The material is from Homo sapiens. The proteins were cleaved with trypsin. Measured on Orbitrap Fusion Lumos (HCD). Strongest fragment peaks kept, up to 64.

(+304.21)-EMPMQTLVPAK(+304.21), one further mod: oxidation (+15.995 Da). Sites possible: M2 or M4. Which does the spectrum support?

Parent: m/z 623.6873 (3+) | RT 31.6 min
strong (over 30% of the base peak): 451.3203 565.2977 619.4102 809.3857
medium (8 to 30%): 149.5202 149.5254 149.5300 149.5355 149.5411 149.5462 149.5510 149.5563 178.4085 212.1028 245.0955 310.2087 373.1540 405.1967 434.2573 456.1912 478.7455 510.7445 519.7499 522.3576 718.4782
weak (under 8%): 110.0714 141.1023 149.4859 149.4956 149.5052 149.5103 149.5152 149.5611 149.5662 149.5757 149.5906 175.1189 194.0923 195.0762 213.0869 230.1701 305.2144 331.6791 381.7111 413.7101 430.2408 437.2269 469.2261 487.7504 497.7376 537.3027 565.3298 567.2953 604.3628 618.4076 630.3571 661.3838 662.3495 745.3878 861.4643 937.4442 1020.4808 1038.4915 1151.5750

Modification site M4, peptide (+304.21)-EMPM(+15.99)QTLVPAK(+304.21). The ions b2 at 565.2977 and b3 at 662.3495 fit M4 and not M2.

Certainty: secure
Assignments:
| m/z | ion |
|---|---|
| 451.3203 | y1 |
| 522.3576 | y2 |
| 619.4102 | y3 |
| 310.2087 | y3 2+ |
| 718.4782 | y4 |
| 434.2573 | b1 |
| 565.2977 | b2 |
| 662.3495 | b3 |
| 809.3857 | b4 |
| 937.4442 | b5 |
| 1038.4915 | b6 |
| 1151.5750 | b7 |
| 745.3878 | b4-CH4SO |
| 1020.4808 | b6-H2O |
| 537.3027 | a2 |
| 245.0955 | internal-PM(+15.99) |
| 373.1540 | internal-PM(+15.99)Q |
| 305.2144 | intact tag |